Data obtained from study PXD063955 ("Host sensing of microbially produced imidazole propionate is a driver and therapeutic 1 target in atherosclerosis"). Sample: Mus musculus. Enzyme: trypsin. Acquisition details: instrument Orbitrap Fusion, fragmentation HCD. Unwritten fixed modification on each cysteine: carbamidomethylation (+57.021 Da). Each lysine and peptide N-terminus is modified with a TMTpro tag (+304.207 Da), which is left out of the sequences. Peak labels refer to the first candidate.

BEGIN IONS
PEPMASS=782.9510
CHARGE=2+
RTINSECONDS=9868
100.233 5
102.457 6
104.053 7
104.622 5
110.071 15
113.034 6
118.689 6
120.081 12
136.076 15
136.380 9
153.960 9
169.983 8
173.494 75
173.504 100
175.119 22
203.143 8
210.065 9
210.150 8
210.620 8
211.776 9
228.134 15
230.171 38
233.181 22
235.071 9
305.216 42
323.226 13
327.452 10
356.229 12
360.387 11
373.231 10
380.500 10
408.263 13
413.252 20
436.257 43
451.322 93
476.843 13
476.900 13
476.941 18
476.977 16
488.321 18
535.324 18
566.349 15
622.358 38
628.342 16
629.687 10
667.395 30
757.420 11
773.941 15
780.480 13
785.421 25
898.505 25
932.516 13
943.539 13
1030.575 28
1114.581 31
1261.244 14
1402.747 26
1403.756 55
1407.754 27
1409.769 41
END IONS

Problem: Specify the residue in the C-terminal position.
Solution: Lysine, symbol K.

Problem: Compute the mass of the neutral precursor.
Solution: 1563.887 Da; that is (m/z − 1.00728) times 2.

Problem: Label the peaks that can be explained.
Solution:
M immonium 104.053
Y immonium 136.076
cleaved tag 305.216
a1 408.263
b1 436.257
y1 451.322
b2 535.324
y2 566.349
b3 622.358
y3 667.395
prec-H2O²⁺ 773.941
y4 780.480
b4 785.421
b5 898.505
y5 943.539
y6 1030.575
b7 1114.581

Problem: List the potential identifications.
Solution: MVSYITDK
Chance of being right: 99%

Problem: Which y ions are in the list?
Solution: y1, y2, y3, y4, y5 and y6.